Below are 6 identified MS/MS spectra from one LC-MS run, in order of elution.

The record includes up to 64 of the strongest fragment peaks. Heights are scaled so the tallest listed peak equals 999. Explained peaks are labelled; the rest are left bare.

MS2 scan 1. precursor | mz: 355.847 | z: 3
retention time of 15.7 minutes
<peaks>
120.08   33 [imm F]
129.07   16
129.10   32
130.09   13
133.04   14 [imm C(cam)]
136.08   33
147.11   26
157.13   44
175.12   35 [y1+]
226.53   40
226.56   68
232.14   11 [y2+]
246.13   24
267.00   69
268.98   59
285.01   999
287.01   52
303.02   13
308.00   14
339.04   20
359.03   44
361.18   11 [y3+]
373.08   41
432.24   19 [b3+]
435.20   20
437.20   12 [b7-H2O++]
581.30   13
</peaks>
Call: FRQLC[Carbamidomethyl]EGR (0.90)

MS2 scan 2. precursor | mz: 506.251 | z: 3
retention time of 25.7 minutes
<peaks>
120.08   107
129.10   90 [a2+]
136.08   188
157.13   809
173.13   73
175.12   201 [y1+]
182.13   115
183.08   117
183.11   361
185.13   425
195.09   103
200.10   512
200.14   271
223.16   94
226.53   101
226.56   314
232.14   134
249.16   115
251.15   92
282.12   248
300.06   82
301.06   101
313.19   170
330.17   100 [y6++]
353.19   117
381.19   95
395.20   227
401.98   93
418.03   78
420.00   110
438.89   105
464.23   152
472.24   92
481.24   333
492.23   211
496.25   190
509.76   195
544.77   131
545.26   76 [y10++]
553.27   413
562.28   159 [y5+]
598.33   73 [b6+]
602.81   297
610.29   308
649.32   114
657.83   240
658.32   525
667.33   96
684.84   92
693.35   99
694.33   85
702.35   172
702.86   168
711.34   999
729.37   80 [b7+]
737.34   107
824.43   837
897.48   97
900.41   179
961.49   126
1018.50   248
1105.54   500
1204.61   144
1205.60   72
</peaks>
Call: VGDRVAMEPGAVC[Carbamidomethyl]R (0.90)
Probably co-isolated: LAQVSGHLTNTYGR (3+, m/z 506.27): 185.13 b2+; 232.14 y2+; 313.19 b3+; 395.20 y3+; 496.25 y4+; 610.29 y5+; 711.34 y6+; 824.43 y7+; 961.49 y8+; 1018.50 y9+; 1105.54 y10+; 1204.61 y11+

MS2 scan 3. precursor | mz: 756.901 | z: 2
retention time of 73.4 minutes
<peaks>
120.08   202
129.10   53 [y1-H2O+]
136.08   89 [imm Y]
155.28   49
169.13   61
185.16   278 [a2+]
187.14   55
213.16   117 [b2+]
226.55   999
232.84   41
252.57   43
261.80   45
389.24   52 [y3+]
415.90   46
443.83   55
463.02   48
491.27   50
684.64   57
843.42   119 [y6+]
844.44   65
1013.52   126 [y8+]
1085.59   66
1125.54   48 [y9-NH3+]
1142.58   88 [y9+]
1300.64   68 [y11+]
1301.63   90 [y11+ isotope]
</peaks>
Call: VLGTEGLYQYIEK (0.90)

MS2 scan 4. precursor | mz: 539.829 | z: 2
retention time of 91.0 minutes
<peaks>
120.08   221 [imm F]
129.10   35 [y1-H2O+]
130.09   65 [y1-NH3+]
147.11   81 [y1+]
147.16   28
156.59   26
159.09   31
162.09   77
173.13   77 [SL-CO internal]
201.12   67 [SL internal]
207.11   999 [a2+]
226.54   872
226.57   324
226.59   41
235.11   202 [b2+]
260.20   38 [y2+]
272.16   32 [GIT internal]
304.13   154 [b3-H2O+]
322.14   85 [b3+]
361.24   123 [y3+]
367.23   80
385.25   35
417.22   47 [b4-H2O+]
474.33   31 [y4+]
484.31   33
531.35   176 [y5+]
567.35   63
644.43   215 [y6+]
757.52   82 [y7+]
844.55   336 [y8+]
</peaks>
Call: SFSLLGITIK (0.99)

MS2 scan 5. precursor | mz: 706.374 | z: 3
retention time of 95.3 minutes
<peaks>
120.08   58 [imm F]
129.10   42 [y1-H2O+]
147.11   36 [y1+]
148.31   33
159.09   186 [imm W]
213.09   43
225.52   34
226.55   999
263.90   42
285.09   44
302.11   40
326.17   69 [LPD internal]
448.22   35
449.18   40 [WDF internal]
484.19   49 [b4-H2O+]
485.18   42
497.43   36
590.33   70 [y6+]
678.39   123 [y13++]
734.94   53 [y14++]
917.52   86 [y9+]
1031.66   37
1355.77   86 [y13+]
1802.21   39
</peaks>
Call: EAWDFLPDLIAQKPGAAFK (0.90)

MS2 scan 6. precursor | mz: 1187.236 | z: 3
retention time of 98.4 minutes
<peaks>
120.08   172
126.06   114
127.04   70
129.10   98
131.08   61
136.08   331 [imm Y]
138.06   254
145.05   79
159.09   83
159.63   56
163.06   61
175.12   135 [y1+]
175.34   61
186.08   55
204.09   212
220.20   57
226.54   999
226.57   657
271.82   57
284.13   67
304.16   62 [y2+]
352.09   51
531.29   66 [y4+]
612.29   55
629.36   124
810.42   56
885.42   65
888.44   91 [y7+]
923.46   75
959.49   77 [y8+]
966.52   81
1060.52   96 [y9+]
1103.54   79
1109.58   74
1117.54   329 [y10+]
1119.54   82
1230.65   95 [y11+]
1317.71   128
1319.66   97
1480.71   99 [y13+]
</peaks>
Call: ATGGTLVSSLANLEGEESYEASYLGTAEEVVQER (0.90)

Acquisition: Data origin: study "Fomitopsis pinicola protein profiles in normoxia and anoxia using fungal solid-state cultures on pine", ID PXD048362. Sample from Fomitopsis pinicola. Shotgun proteomics compared the brown-rot fungus Fomitopsis pinicola grown in solid-state culture on pine wood under normoxia (air) and anoxia (nitrogen). The aim was to characterise the molecular changes, including wood-degrading enzymes, induced by each atmosphere. The proteins underwent trypsin digestion. For these measurements the instrument was Orbitrap Exploris 480.